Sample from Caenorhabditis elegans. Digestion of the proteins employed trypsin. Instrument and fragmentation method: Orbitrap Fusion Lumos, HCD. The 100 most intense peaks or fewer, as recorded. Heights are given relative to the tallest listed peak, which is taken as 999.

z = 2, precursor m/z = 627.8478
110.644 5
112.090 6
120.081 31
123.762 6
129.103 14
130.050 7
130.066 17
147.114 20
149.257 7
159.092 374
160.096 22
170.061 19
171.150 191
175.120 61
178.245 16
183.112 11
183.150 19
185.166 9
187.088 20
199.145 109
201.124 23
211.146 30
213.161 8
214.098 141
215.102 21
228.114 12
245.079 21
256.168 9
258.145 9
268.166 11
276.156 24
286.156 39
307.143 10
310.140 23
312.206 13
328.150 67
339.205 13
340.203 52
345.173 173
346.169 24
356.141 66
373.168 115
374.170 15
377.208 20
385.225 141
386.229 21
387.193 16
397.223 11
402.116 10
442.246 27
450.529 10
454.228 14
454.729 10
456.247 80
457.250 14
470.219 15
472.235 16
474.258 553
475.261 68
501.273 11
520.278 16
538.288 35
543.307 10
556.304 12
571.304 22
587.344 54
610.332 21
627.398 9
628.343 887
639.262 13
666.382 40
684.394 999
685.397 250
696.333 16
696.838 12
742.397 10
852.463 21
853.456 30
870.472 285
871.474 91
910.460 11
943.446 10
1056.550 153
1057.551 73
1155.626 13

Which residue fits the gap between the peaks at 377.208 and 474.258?
A residue mass of 97.053, that of proline (P), matches the observed gap of 97.050.

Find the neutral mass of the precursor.
The value is 1253.681 Da, the product of (m/z − 1.00728) and 2.

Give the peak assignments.
mz,ion
147.114,y1 +K
276.156,y2 +E
377.208,y3 +T
474.258,y4 +P
587.344,y5 +L
684.394,y6 +P
870.472,y7 +W
1056.550,y8 +W
1155.626,y9 +V
199.145,b2 +VV
385.225,b3 +W
571.304,b4 +W
129.103,y1-H2O
258.145,y2-H2O
456.247,y4-H2O
666.382,y6-H2O
852.463,y7-H2O
853.456,y7-NH3
171.150,a2
543.307,a4
183.150,internal-PL-CO
211.146,internal-PL
286.156,internal-VW
310.140,internal-PTE-H2O
328.150,internal-PTE
345.173,internal-WW-CO
373.168,internal-WW
397.223,internal-WPL
470.219,internal-WWP
472.235,internal-VWW
538.288,internal-PLPTE
159.092,immonium W
160.096,immonium W 13C
374.170,internal-WW 13C
386.229,b3 13C
457.250,y4-H2O 13C
475.261,y4 13C
685.397,y6 13C
871.474,y7 13C
1057.551,y8 13C

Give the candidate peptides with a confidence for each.
VVWWPLPTEK (0.99)